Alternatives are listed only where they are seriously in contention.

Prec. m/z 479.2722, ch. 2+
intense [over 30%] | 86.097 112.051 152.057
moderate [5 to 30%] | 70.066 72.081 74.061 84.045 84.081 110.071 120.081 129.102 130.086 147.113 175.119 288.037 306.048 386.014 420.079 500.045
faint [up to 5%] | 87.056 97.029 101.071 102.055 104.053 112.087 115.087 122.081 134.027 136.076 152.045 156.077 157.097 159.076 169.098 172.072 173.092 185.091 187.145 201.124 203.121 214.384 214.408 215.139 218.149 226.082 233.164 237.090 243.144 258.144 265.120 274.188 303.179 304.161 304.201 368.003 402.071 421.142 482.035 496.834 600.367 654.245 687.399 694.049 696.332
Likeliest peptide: GGGVSPALTAK - 0.99
Precursor mass error: +0.8 ppm
Intensity explained: 30%
Bonds covered: 5 of 10
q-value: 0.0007
Protein: Formin-2 (FMN2, A0A8I3VXN3)
Precursor neutral mass: 956.530 Da
Residues whose order the peaks leave open: P6-T9
Peak identities:
- 70.07: Imm-P
- 72.08: Imm-V
- 74.06: Imm-T
- 84.08: Imm-K-NH3
- 86.10: Imm-L/I
- 87.06: a_2
- 129.10: y_1-H2O
- 130.09: y_1-NH3
- 147.11: y_1
- 172.07: b_3
- 201.12: y_2-NH3
- 218.15: y_2
- 600.37: y_6
- 687.40: y_7

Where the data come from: Species listed for the study: Callithrix jacchus and Mus musculus. Sample details: health: normal; time: adult; extract: postsynaptic density fraction. Digestion of the proteins employed trypsin. The instrument in this experiment was Q Exactive HF-X; ions were fragmented by HCD.